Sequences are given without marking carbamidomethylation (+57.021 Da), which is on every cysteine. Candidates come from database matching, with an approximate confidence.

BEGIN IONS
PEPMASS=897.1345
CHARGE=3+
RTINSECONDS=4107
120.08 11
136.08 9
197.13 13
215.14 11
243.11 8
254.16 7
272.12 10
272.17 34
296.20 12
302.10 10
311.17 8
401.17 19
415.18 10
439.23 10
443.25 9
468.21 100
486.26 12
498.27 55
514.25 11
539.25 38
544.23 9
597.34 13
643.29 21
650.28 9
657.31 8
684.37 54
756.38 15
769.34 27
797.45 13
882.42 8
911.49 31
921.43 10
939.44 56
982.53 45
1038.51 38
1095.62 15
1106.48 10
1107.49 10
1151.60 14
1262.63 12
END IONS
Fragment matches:
mz,ion
498.27,y4
684.37,y6
982.53,y9
272.17,y2
911.49,y8
1095.62,y10
197.13,b2-18
597.34,y5
797.45,y7
296.20,b3-18
215.14,b2
439.23,int PVNQ
136.08,imm(Y)
443.25,b4
311.17,int PVN
254.16,y2-18
Best hit: ITVEYYGTQTPVNQLANISVPEPR
Chance of being right: 90%
PTMs: none
Theoretical neutral mass: 2688.3759 Da
Intensity explained: 42%
Cleavages seen: 10 of 23
Stretches of unproven order: I1-T2, V3-E4, Y5-Q14, P21-E22, P23-R24

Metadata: The digest was prepared with trypsin. Spectra were acquired by HCD fragmentation; the instrument was Orbitrap Exploris 480.